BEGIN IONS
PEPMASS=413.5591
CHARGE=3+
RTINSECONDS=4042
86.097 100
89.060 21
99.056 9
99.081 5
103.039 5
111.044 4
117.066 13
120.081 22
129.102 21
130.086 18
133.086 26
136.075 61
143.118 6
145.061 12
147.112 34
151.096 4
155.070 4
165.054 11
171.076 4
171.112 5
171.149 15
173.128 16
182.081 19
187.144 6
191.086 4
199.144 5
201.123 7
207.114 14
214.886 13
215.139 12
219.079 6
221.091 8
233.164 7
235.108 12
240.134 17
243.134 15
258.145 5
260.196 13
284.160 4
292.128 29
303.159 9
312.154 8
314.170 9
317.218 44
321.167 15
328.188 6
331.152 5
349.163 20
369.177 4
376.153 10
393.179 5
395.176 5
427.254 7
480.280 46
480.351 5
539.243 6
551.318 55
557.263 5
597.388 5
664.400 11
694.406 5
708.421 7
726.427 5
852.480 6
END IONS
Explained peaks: 86.097: immonium L/I, 117.066: a2, 129.102: y1-H2O, 130.086: y1-NH3, 136.075: immonium Y, 143.118: internal-GL-CO, 145.061: b2, 147.112: y1, 171.112: internal-GL, 173.128: internal-SL-CO, 187.144: internal-TL-CO, 201.123: internal-SL, 207.114: internal-AY-CO, 215.139: internal-TL, 221.091: internal-YG, 235.108: internal-AY, 240.134: b3-H2O, 243.134: internal-LE, 258.145: b3, 260.196: y2, 292.128: internal-AYG, 317.218: y3, 369.177: b4-H2O, 480.280: y4, 551.318: y5, 664.400: y6, 852.480: y8
Assignment: GSLESTLAYGLK
Posterior probability: 0.99
PTMs: none | Elemental formula: C55H91N13O19 | Mass error: +0.0 ppm | Source protein: Peripherin-2 (Prph2, P15499) | Residues: 124-135 | Order taken from the database: G1-S2, S5-T6

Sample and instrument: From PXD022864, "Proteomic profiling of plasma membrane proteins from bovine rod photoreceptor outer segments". The study covers Bos taurus and Mus musculus. Sample conditions: material: retina serial section; section number: 1. Digestion of the proteins employed trypsin. Measured on Q Exactive HF (HCD).